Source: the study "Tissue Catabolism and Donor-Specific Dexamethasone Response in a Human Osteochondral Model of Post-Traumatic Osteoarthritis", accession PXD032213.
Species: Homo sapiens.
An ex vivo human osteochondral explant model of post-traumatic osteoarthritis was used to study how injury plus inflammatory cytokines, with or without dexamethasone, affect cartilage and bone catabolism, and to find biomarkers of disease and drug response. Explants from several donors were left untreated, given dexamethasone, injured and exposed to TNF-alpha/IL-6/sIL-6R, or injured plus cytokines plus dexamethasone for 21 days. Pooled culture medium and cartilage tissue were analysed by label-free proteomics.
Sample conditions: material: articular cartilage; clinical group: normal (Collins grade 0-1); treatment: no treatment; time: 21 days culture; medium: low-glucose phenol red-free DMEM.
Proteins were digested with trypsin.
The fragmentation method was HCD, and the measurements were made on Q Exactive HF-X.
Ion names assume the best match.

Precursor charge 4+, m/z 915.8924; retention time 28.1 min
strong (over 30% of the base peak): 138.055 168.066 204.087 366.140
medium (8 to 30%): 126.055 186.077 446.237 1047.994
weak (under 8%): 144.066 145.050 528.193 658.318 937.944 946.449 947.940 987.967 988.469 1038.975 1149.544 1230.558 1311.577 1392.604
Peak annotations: no assignments
Best candidate: unassigned